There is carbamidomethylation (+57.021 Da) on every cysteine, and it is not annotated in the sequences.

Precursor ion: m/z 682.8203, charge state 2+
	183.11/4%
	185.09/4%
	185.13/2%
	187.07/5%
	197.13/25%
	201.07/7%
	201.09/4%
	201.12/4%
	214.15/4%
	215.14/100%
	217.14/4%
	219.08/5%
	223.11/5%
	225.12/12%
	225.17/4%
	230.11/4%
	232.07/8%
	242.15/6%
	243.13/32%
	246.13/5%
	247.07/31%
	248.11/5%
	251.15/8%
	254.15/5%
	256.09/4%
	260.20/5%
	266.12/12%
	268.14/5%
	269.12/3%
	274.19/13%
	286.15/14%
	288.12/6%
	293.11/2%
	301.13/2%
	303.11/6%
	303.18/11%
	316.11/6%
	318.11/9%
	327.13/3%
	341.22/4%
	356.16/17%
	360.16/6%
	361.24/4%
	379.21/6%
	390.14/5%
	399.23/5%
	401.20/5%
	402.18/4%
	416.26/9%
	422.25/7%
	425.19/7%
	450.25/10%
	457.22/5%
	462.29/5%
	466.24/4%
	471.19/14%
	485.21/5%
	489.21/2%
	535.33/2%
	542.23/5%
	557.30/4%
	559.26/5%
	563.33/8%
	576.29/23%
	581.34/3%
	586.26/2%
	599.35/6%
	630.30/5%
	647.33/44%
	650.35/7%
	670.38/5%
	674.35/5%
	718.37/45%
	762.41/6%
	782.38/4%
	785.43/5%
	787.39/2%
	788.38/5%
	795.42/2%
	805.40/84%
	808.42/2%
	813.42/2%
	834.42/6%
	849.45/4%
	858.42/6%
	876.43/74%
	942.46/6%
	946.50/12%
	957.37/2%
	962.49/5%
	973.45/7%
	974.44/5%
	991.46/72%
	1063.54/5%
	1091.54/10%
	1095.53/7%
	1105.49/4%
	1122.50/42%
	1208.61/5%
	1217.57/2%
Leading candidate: ELMDASAACIQR
Assignment confidence: almost certain, 99%
Chemical formula: C54H93N17O20S2 | Explained intensity: 67% | Cleavages seen: 9 of 11 | Protein match: Uncharacterized protein (LMXM_19_0520, E9AS04) | Protein positions: 470-481 | Measured neutral mass: 1363.626 Da
What each peak is: 187.07 (DA internal) | 215.14 (a2) | 219.08 (MD-CO internal) | 225.12 (b2-H2O) | 230.11 (ASA internal) | 232.07 (AC internal) | 243.13 (b2) | 247.07 (MD internal) | 286.15 (y2-NH3) | 303.11 (AAC internal) | 303.18 (y2) | 318.11 (MDA internal) | 356.16 (b3-H2O) | 360.16 (LMD internal) | 390.14 (SAAC internal) | 399.23 (y3-NH3) | 402.18 (CIQ internal) | 416.26 (y3) | 471.19 (b4-H2O) | 559.26 (y4-NH3) | 576.29 (y4) | 630.30 (y5-NH3) | 647.33 (y5) | 718.37 (y6) | 787.39 (y7-H2O) | 788.38 (y7-NH3) | 805.40 (y7) | 858.42 (y8-H2O) | 876.43 (y8) | 973.45 (y9-H2O) | 974.44 (y9-NH3) | 991.46 (y9) | 1122.50 (y10) | 1217.57 (y11-H2O)
Probably mixed in: AIGAHLSYECPSYHTTLK, charge 3, m/z 683.34; its peaks: 185.13 (b2) | 242.15 (b3) | 260.20 (y2) | 361.24 (y3) | 450.25 (b5) | 462.29 (y4) | 563.33 (b6) | 599.35 (y5) | 762.41 (y6) | 849.45 (y7) | 942.46 (b9) | 946.50 (y8)

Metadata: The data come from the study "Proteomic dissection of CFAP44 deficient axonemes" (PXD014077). Sample origin: Leishmania mexicana MHOM/GT/2001/U1103. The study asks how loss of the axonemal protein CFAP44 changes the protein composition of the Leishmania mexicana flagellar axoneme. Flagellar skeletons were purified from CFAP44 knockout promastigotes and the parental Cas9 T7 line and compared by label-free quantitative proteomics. Sample details: strain: MHOM/GT/2001/U1103 Cas9 T7; material: flagellar skeletons (axonemes) of promastigotes; genotype: parental (Cas9 T7); extract: detergent- and salt-insoluble flagellar skeleton fraction. The protease used was trypsin. Spectra were recorded on Q Exactive using HCD fragmentation.